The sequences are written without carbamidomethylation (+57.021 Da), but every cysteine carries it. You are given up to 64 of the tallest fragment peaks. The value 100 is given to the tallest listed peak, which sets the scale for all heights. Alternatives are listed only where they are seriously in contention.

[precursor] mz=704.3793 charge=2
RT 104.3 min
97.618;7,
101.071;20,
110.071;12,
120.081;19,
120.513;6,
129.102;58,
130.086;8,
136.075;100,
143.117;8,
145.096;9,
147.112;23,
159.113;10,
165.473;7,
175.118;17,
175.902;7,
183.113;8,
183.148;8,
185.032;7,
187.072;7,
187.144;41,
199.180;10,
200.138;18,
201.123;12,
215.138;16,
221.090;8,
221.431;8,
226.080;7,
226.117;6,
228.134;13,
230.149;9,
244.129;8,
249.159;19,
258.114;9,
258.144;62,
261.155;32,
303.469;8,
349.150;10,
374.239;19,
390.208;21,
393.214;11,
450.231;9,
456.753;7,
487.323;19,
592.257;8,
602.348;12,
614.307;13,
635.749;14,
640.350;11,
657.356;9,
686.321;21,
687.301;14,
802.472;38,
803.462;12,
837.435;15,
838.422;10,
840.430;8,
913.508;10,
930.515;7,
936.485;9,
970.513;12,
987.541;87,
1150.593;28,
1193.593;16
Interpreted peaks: 101.071 [immonium Q], 129.102 [y1-H2O], 130.086 [y1-NH3], 136.075 [immonium Y], 147.112 [y1], 183.113 [internal VT-H2O], 200.138 [internal QV-CO], 201.123 [internal VT], 221.090 [internal YG], 228.134 [internal QV], 230.149 [a3], 244.129 [y2-NH3], 258.144 [b3], 261.155 [y2], 349.150 [internal YGQ], 374.239 [y3], 456.753 [y8-H2O++], 487.323 [y4], 602.348 [y5], 802.472 [y7], 930.515 [y8], 970.513 [y9-NH3], 987.541 [y9], 1150.593 [y10]
Peptide: SGLYGQVTDLLNK - near certain
Modified residues: none | Elemental formula: C62H102N16O21 | Monoisotopic mass: 1406.7405 Da | Bond coverage: 9 of 12 | Protein's organism: Bacillus atrophaeus | Precursor neutral mass: 1406.744 Da | Order taken from the database: S1-L3, V7-T8

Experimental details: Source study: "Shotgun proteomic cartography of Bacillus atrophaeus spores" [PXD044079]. Taxon: Bacillus atrophaeus ATCC 9372. Sample details: strain: ATCC 9372; material: spores; extract: SDS-PAGE single band, trypsin digest. Protein digestion was performed with trypsin. Instrument used: Q Exactive HF.